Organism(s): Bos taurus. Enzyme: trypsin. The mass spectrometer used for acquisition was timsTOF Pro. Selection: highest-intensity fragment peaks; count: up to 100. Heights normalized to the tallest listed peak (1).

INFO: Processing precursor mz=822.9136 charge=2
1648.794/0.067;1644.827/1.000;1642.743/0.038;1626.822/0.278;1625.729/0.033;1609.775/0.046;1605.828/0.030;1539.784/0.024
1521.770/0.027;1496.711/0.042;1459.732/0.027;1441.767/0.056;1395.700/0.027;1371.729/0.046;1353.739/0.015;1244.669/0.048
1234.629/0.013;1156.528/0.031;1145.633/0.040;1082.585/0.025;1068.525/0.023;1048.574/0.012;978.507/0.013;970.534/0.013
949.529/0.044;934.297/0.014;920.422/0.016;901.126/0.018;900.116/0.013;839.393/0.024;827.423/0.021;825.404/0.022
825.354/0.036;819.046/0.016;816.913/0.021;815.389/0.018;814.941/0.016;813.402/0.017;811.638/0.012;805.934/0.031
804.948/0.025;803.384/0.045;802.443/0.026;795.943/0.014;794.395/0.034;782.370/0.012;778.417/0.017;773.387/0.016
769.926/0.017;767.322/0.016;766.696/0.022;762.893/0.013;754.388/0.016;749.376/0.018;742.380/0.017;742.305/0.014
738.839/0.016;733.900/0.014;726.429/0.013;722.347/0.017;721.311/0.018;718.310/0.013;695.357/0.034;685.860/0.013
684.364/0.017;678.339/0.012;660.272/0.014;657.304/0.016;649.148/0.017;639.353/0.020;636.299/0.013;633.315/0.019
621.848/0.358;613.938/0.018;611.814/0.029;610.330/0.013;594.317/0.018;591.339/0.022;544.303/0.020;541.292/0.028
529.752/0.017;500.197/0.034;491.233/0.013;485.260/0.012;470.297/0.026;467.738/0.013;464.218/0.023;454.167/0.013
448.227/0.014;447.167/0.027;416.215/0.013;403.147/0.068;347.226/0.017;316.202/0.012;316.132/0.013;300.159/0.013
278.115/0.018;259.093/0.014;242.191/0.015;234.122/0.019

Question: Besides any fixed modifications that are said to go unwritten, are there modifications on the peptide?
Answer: Negative.

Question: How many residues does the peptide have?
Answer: Length: 14 residues.

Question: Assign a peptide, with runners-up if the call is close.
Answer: GSEEPPVFLEIHYK 99%

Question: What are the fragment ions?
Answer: 403.147 b4, 500.197 b5, 621.848 y10++, 742.380 y12-NH3++, 794.395 y13++, 802.443 y6, 1048.574 y8, 1145.633 y9, 1353.739 y11-H2O, 1371.729 y11, 1644.827 p

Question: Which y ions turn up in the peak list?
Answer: y6, y8, y9, y10, y11 and y13.

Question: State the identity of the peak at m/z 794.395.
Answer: m/z 794.395 corresponds to y13++, i.e. the last 13 residues (SEEPPVFLEIHYK), charge 2+.

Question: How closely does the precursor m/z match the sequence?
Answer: Against the calculated m/z of 822.9170, the error is -4.2 ppm.